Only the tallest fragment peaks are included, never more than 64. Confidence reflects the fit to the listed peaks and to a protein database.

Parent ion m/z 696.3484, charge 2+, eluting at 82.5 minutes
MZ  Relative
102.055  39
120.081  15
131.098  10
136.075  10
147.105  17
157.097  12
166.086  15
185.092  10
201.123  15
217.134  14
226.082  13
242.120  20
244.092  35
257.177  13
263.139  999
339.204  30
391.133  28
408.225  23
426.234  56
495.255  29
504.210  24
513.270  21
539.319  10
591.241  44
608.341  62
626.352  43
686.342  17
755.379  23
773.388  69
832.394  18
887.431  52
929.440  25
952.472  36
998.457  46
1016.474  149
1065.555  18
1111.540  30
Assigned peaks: {"y1": 166.09, "y2": 263.14, "b2": 185.09, "b5": 426.23, "b6": 513.27, "b7": 626.35, "b8": 773.39, "b9": 887.43, "b10": 1016.47, "b5-18": 408.23, "b6-18": 495.26, "b7-18": 608.34, "b8-18": 755.38, "b10-64": 952.47, "b10-18": 998.46, "b11-64": 1065.56, "b11-18": 1111.54, "a2": 157.10, "int. SI": 201.12, "int. NE-18": 226.08, "int. NE": 244.09, "int. PGLA": 339.20, "int. IM(ox)NE": 504.21, "int. PGLASI": 539.32, "imm(E)": 102.06, "imm(F)": 120.08}
Peptide call: SPGLASIM(ox)NEIPF - 0.99
Modifications: oxidation on M8 | Monoisotopic mass: 1390.6803 Da | Error: +1.4 ppm | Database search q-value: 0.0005 | Source protein: Vitellogenin (E1AW13) | Observed mass: 1390.682 Da | Specificity: one end was not made by the enzyme

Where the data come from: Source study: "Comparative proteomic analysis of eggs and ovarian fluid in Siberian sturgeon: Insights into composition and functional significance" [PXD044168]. The sample was taken from Acipenser baerii. Egg proteins extracted in urea/CHAPS lysis buffer; FASP digestion with TCEP/MMTS and trypsin; Evosep One 88 min gradient on C18 AQ column; Orbitrap Exploris 480 data-dependent acquisition, top 40, HCD NCE 30%. Proteins were cut into peptides with trypsin. Measured on Orbitrap Exploris 480.